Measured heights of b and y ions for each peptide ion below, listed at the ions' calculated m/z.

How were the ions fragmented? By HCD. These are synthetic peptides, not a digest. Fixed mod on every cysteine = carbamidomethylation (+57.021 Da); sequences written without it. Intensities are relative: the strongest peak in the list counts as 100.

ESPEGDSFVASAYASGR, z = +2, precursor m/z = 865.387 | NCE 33
175.119	6 (y_1),
217.082	4 (b_2),
232.140	6 (y_2),
314.135	4 (b_3),
319.172	13 (y_3),
390.210	20 (y_4),
443.177	2 (b_4),
500.199	2 (b_5),
553.273	21 (y_5),
624.310	18 (y_6),
702.258	2 (b_7),
711.342	50 (y_7),
757.350	65 (y_15^2),
782.379	100 (y_8),
800.866	3 (y_16^2),
849.326	2 (b_8),
881.448	60 (y_9),
948.395	2 (b_9),
1028.516	34 (y_10),
1115.548	45 (y_11),
1230.575	17 (y_12),
1287.596	48 (y_13),
1416.639	16 (y_14),
1513.692	8 (y_15)

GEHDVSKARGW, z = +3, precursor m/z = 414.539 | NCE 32
187.071	7 (b_2),
205.097	3 (y_1),
220.082	2 (b_4^2),
262.119	6 (y_2),
309.180	7 (y_5^2),
324.130	11 (b_3),
352.696	10 (y_6^2),
402.230	6 (y_7^2),
418.220	11 (y_3),
439.157	35 (b_4),
459.743	12 (y_8^2),
489.257	100 (y_4),
490.749	3 (b_9^2),
519.260	6 (b_10^2),
528.273	35 (y_9^2),
538.226	8 (b_5),
617.352	31 (y_5),
625.258	3 (b_6),
704.384	29 (y_6),
803.452	19 (y_7),
918.479	16 (y_8)

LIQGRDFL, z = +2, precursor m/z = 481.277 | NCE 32
132.102	8 (y_1),
227.175	12 (b_2),
279.170	1 (y_2),
342.195	2 (b_6^2),
368.193	3 (y_6^2),
424.735	3 (y_7^2),
607.320	41 (y_5),
683.383	4 (b_6),
735.378	100 (y_6),
830.452	4 (b_7),
848.462	28 (y_7)

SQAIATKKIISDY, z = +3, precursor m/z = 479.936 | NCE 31
182.081	100 (y_1),
216.098	58 (b_2),
287.135	29 (b_3),
297.108	24 (y_2),
384.140	9 (y_3),
400.219	4 (b_4),
484.277	7 (y_8^2),
519.795	23 (y_9^2),
576.337	13 (y_10^2),
611.856	60 (y_11^2),
628.864	7 (b_12^2),
675.885	2 (y_12^2),
738.403	8 (y_6),
866.498	6 (y_7),
967.546	7 (y_8),
1038.583	13 (y_9)